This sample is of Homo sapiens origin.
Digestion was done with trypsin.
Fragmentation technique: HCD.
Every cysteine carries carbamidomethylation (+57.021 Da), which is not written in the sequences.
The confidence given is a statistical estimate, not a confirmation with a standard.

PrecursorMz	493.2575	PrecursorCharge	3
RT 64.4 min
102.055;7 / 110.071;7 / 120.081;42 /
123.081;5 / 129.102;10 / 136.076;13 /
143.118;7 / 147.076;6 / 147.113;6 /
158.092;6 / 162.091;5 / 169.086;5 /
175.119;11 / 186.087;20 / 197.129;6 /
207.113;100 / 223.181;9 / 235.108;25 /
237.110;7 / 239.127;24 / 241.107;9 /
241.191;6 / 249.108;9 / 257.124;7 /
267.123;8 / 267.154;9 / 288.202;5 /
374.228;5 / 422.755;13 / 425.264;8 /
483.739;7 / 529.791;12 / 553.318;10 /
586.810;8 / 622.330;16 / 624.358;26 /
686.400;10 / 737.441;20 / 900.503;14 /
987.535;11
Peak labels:
175.119,y(1) +R
288.202,y(2) +L
425.264,y(3) +H
553.318,y(4) +Q
624.358,y(5) +A
737.441,y(6) +L
900.503,y(7) +Y
987.535,y(8) +S
529.791,y(9)++ +A
586.810,y(10)++ +N
622.330,y(11)++ +A
235.108,b(2) +SF
158.092,y(1)-NH3
207.113,a(2)
186.087,int. AN
257.124,int. ANA
110.071,H immonium
120.081,F immonium
136.076,Y immonium
Possible peptides: {"SFANASYLAQHLR": "very strong, 99%"}
Modifications: none | Theoretical neutral mass: 1476.7474 Da | Matched intensity: 68% | Cleavages seen: 11 of 12 | Protein: Zinc finger protein 362 (ZNF362, Q5T0B9) | Position in protein: 263-275 | Organism: Homo sapiens | Observed mass: 1476.751 Da